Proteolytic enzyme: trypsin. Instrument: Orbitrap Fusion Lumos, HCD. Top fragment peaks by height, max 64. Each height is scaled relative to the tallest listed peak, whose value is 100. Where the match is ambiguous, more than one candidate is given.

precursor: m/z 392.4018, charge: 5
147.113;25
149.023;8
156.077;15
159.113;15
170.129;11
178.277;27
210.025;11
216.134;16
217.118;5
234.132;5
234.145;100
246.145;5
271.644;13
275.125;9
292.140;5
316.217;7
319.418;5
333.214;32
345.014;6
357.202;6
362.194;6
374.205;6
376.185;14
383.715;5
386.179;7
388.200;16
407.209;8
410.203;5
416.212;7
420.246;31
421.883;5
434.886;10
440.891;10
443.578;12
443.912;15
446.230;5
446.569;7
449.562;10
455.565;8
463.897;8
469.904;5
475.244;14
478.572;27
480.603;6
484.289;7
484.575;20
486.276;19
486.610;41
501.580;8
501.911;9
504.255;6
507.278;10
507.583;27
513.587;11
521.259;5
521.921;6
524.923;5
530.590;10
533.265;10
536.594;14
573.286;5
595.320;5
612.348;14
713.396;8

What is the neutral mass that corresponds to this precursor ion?
The value is 1956.973 Da, the product of (m/z − 1.00728) and 5.

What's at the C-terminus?
Lysine (K)

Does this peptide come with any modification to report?
No modification to report.

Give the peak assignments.
y1 (147.113); y2 (234.145); y3 (333.214); y4 (420.246); y5 (507.278); b3 (386.179); b4²⁺ (271.644); b9³⁺ (388.200); b10³⁺ (421.883); b11³⁺ (455.565); b12³⁺ (484.575); b13³⁺ (513.587); y2-H2O (216.134); y2-NH3 (217.118); b9-NH3²⁺ (573.286)

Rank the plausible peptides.
NRDRPTREHTTSSSVSK, secure, 99%

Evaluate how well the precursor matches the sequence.
The error is 0.0 ppm relative to the theoretical m/z of 392.4018.

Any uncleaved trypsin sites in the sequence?
The chain stayed uncut after R2 and R7, which makes 2.